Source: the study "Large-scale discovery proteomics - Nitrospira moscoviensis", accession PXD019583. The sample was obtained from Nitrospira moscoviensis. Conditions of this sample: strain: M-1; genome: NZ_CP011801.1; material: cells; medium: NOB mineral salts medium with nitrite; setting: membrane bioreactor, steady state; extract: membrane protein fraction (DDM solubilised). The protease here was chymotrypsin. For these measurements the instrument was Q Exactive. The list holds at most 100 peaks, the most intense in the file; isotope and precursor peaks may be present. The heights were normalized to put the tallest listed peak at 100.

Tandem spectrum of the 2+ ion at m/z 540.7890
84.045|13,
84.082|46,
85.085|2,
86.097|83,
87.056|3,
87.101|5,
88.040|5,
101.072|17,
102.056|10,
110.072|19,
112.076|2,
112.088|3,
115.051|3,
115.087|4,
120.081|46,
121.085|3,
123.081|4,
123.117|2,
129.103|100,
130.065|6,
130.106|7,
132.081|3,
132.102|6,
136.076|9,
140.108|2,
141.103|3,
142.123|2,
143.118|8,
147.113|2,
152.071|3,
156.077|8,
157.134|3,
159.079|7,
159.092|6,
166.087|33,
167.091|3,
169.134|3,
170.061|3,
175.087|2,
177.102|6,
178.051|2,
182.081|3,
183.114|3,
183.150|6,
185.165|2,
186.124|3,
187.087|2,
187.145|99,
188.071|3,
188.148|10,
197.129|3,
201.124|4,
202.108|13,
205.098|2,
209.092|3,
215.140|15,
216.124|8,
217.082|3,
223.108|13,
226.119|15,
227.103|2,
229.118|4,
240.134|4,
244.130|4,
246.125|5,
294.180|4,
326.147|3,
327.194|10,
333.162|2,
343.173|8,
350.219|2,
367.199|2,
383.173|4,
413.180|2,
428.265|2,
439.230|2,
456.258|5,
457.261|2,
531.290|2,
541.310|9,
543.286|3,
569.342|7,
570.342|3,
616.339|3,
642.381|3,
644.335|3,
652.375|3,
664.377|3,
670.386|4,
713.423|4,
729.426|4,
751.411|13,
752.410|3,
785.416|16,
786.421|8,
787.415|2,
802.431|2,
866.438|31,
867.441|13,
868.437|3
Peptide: TLDGRTITGF
Reliability: 99%
Not ruled out: n/a
Modifications: none
Chemical formula: C47H77N13O16
Monoisotopic mass: 1079.5611 Da
Mass error: +2.1 ppm
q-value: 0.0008
Species: Nitrospira moscoviensis
Precursor neutral mass: 1079.563 Da
Specificity: one end was not made by the enzyme
Order not shown by the fragments: T1-L2, G4-R5, I7-T8
Marked peaks: [(166.087, "y1+"), (223.108, "y2+"), (751.411, "y7+"), (866.438, "y8+"), (215.140, "b2+"), (543.286, "b5+"), (644.335, "b6+"), (205.098, "y2-H2O+"), (197.129, "b2-H2O+"), (187.145, "a2+"), (616.339, "a6+"), (428.265, "int(GRTI)"), (86.097, "imm L/I"), (88.040, "imm D"), (112.088, "imm R-NH3"), (120.081, "imm F"), (87.101, "imm L/I iso1"), (121.085, "imm F iso1"), (167.091, "y1+ iso1"), (188.148, "a2+ iso1"), (752.410, "y7+ iso1"), (867.441, "y8+ iso1"), (868.437, "y8+ iso2")]